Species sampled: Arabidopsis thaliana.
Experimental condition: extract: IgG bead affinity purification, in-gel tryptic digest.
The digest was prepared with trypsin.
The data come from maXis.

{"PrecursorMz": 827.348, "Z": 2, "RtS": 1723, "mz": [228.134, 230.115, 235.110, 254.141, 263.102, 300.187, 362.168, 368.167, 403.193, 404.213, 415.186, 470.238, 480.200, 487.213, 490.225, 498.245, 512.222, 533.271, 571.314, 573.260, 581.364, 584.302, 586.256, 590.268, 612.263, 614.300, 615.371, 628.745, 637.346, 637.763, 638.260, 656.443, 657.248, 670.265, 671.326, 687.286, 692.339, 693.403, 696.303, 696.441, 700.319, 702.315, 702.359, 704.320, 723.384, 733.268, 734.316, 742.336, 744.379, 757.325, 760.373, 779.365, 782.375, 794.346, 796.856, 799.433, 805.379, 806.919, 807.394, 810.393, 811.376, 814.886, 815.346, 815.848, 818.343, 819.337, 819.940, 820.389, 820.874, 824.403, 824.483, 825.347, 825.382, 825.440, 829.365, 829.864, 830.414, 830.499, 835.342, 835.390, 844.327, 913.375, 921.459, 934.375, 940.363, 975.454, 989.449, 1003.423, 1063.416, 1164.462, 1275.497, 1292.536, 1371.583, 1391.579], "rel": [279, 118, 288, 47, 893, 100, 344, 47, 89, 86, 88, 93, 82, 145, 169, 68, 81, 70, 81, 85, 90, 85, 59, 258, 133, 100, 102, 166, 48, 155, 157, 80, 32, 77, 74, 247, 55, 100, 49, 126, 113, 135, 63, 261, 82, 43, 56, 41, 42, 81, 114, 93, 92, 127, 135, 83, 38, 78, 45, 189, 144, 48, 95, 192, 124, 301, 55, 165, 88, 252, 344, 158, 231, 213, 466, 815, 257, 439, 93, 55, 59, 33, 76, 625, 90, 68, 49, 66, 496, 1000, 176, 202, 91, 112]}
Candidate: DFVQTEDDNGEEQK (confidence 0.99)
Modifications: none
Calculated mass: 1652.6802 Da
Share of listed intensity explained: 44%
Cleavages seen: 9 of 13
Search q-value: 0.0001
Measured neutral mass: 1652.681 Da
Order not shown by the fragments: D1-F2, G10-E11, E12-K14
Fragment ions: 228.134 VQ internal, 230.115 QT internal, 235.110 a2, 263.102 b2, 362.168 b3, 404.213 y3, 490.225 b4, 573.260 b5-H2O, 590.268 y5, 637.763 y11-H2O 2+, 638.260 y11-NH3 2+, 687.286 y6-NH3, 696.303 y12 2+, 702.315 b6-H2O, 704.320 y6, 818.343 precursor-H2O 2+, 819.337 y7, 835.342 b7, 934.375 y8, 1063.416 y9, 1164.462 y10, 1275.497 y11-NH3, 1292.536 y11, 1391.579 y12